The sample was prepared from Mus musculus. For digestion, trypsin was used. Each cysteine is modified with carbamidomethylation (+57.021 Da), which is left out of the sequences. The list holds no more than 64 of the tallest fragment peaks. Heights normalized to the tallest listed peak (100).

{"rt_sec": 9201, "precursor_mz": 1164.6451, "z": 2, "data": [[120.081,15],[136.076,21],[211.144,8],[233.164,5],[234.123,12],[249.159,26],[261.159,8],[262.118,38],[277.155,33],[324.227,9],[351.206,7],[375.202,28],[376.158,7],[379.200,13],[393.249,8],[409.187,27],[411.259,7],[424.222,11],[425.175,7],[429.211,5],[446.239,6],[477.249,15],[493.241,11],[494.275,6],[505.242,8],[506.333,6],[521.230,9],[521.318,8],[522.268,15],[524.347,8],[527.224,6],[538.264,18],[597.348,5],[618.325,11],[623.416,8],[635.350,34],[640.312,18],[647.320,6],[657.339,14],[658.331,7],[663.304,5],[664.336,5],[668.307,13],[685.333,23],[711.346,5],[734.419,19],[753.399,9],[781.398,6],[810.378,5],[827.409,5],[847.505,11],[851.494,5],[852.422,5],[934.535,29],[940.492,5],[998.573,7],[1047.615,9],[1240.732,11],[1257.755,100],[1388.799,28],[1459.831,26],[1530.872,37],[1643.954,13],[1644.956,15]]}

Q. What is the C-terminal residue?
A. K = lysine.

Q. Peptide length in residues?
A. It contains 20 residues.

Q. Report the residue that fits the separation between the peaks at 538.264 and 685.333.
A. gap=147.069; residue=phenylalanine (F); residue mass=147.068

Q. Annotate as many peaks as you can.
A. {"y(5)": 635.350, "y(6) +V": 734.419, "y(7) +L": 847.505, "y(8) +S": 934.535, "y(9) +I": 1047.615, "y(11) +PL": 1257.755, "y(12) +M": 1388.799, "y(13) +A": 1459.831, "y(14) +A": 1530.872, "y(15) +I": 1643.954, "b(2) +YL": 277.155, "b(3) +F": 424.222, "b(4) +N": 538.264, "b(5) +F": 685.333, "b(8) +IAA": 940.492, "y(5)-17": 618.325, "y(11)-17": 1240.732, "b(5)-17": 668.307, "b(6)-17": 781.398, "b(7)-17": 852.422, "a(2)": 249.159, "a(5)": 657.339, "int PL": 211.144, "int LF-28": 233.164, "int FN-28": 234.123, "int LF": 261.159, "int FN": 262.118, "int PLI": 324.227, "int LFN": 375.202, "int FNF": 409.187, "int PLIS": 411.259, "int NFIA": 446.239, "int LFNF": 522.268, "int PLISL": 524.347, "int PLISLV": 623.416, "F immonium": 120.081, "Y immonium": 136.076, "y(15) iso1": 1644.956}

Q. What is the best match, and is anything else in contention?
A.
- YLFNFIAAMPLISLVNNFLK [99%]

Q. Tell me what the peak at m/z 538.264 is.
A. Peak at m/z 538.264, assigned b(4): the first 4 residues (YLFN), charge 1+.